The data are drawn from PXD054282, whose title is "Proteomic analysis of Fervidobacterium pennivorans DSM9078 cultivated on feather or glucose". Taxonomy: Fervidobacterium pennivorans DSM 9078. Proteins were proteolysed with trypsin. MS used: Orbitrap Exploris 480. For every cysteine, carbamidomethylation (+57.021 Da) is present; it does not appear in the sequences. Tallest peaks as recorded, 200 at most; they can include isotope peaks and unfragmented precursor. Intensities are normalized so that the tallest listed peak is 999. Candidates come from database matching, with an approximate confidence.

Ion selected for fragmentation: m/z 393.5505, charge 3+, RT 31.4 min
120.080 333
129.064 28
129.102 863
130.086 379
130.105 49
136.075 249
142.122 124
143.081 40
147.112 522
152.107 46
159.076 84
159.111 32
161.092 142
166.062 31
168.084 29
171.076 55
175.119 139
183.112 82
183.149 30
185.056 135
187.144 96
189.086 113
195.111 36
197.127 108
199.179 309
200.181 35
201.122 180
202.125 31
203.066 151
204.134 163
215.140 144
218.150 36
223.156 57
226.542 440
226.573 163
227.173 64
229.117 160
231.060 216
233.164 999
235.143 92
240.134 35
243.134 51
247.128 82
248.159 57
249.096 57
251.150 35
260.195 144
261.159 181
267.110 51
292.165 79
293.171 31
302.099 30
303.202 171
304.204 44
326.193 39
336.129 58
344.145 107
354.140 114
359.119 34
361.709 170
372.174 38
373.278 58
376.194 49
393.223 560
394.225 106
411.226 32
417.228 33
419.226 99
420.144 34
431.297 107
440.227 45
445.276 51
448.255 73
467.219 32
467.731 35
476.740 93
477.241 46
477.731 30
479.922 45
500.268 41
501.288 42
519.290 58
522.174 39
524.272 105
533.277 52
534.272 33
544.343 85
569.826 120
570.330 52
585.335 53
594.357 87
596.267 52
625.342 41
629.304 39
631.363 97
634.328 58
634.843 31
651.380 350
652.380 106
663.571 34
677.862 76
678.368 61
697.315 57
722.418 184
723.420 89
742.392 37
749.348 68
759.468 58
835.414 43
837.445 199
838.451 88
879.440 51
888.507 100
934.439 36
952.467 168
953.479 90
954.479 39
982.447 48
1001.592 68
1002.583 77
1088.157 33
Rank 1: ILDDAGYKVGK (99%)
PTMs: none
Molecular formula: C53H87N13O17
Precursor error: -3.9 ppm
Share of listed intensity explained: 40%
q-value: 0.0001
Source protein: ABC-type dipeptide transport system, periplasmic component (Ferpe_0409, H9UAK6)
Species: Fervidobacterium pennivorans
Precursor neutral mass: 1177.630 Da
Order taken from the database: none
Peaks accounted for: y1 (147.112) | y2 (204.134) | y3 (303.202) | y3^2 (152.107) | y4 (431.297) | y5 (594.357) | y6 (651.380) | y6^2 (326.193) | y7 (722.418) | y7^2 (361.709) | y8 (837.445) | y8^2 (419.226) | y9 (952.467) | y9^2 (476.740) | y10^2 (533.277) | b2 (227.173) | y1-H2O (129.102) | y1-NH3 (130.086) | y9-H2O^2 (467.731) | y10-H2O^2 (524.272) | a2 (199.179) | internal-DDA (302.099) | internal-LDD (344.145) | internal-DDAG (359.119) | internal-GYKV (448.255) | Y immonium (136.075) | y1-H2O+i (130.105) | a2+i (200.181) | y3+i (304.204) | y9^2+i (477.241) | y6+i (652.380) | y7+i (723.420) | y8+i (838.451) | y9+i (953.479) | y9+2i (954.479)